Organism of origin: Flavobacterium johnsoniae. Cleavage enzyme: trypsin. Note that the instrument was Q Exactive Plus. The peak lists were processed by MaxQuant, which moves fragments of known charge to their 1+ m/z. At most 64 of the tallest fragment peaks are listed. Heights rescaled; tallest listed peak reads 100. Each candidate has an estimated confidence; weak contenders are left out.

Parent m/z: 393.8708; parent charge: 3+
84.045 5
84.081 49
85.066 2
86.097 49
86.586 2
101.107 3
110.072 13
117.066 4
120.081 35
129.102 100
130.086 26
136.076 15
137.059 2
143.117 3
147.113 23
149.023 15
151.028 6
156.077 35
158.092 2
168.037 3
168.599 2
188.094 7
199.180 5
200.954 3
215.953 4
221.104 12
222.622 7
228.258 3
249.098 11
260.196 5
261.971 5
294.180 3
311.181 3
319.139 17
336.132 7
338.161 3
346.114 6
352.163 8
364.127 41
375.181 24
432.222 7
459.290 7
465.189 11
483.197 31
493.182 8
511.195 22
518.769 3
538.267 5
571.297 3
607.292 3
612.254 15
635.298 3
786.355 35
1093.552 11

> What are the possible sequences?
M(+15.99)RAPYLIYH [0.98]

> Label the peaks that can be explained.
- 86.097: imm(L/I)
- 110.072: imm(H)
- 136.076: imm(Y)
- 156.077: y1
- 188.094: b3(2+)
- 311.181: b3-CH4SO
- 319.139: y2
- 375.181: b3
- 432.222: y3
- 571.297: b5-CH4SO
- 635.298: b5